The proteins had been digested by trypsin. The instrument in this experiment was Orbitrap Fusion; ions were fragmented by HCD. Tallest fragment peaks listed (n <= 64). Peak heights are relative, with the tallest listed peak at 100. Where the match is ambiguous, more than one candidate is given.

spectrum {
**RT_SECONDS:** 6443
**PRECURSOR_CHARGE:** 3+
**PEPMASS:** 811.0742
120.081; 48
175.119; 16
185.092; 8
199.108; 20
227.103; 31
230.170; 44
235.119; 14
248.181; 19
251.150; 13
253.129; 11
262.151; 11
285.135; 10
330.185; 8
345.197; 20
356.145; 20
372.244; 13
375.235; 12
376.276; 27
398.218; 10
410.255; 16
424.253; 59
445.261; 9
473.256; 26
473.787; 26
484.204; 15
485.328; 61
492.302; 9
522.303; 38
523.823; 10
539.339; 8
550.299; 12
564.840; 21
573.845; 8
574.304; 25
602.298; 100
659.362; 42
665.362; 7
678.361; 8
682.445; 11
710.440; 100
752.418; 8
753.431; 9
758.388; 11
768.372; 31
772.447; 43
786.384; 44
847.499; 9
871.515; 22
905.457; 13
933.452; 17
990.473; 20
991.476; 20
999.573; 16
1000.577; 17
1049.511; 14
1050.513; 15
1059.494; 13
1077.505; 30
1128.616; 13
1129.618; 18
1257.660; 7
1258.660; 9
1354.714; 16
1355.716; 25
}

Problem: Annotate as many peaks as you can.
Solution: 175.119 is y_1 +R | 262.151 is y_2 +S | 375.235 is y_3 +L | 522.303 is y_4 +F | 659.362 is y_5 +H | 330.185 is y_5^2+ | 772.447 is y_6 +L | 871.515 is y_7 +V | 999.573 is y_8 +Q | 1128.616 is y_9 +E | 1257.660 is y_10 +E | 1354.714 is y_11 +P | 345.197 is b_1 +[+229.1629]-D | 473.256 is b_2 +Q | 602.298 is b_3 +E | 786.384 is b_5 +PS | 933.452 is b_6 +F | 990.473 is b_7 +G | 1077.505 is b_8 +S | 768.372 is b_5-18 | 1059.494 is b_8-18 | 445.261 is a_2 | 574.304 is a_3 | 758.388 is a_5 | 905.457 is a_6 | 1049.511 is a_8 | 185.092 is int. PS | 199.108 is int. EP-28 | 227.103 is int. EP | 251.150 is int. LH | 285.135 is int. HF | 356.145 is int. PEE | 398.218 is int. LHF | 484.204 is int. PEEQ | 120.081 is imm F | 230.170 is cleaved tag | 991.476 is b_7 iso1 | 1000.577 is y_8 iso1 | 1050.513 is a_8 iso1 | 1129.618 is y_9 iso1 | 1258.660 is y_10 iso1 | 1355.716 is y_11 iso1

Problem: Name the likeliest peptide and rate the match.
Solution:
1) [+229.1629]-DQEPSFGSPEEQVLHFLSR | very high

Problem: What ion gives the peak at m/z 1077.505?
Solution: m/z 1077.505 is assigned as b_8, that is, the first 8 residues (DQEPSFGS), charge 1+.

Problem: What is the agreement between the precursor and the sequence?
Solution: The theoretical value, m/z 811.0746, yields a relative error of -0.4 ppm.